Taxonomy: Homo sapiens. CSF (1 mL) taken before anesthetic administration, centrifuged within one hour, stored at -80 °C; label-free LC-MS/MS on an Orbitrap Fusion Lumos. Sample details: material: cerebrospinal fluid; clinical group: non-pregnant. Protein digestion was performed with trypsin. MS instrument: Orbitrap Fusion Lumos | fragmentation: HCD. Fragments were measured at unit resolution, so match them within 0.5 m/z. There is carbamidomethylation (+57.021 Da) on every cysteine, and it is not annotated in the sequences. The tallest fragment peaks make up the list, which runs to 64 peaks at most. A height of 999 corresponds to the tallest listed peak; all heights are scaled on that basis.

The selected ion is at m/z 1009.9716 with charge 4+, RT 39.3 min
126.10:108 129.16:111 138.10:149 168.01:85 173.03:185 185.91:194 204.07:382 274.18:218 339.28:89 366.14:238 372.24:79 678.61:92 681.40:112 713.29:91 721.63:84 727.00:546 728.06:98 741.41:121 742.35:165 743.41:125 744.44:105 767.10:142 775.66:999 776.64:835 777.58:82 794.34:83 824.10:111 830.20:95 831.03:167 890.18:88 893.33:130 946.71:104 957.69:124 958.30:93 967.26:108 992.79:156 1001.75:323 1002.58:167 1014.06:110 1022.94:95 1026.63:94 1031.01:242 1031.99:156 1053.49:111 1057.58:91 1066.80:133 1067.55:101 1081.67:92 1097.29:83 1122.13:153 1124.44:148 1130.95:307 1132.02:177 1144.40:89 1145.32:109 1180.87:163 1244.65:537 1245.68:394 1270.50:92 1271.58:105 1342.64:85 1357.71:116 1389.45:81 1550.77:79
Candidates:
1. SLPMDHPDSSQHGPPFEGQSQ(deam)VQPPPSQEATPLQQEK, 0.30
2. SLPMDHPDSSQHGPPFEGQ(deam)SQVQPPPSQEATPLQQEK, 0.20
3. SLPMDHPDSSQ(deam)HGPPFEGQSQVQPPPSQEATPLQQEK, 0.10
4. SLPMDHPDSSQHGPPFEGQSQVQPPPSQEATPLQQ(deam)EK, 0.05
Measured neutral mass: 4035.857 Da
Fragment assignments (best match): 129.16 y1-H2O, 173.03 a2, 678.61 y12++, 681.40 b6, 727.00 y13++, 742.35 y6, 775.66 y14++, 830.20 b23+++, 893.33 b8, 1014.06 b19-H2O++ or y28-H2O+++, 1022.94 b19++, 1057.58 b20-H2O++, 1066.80 b20++, 1122.13 b21-H2O++, 1130.95 b21++, 1180.87 b22++, 1244.65 b23++, 1389.45 b13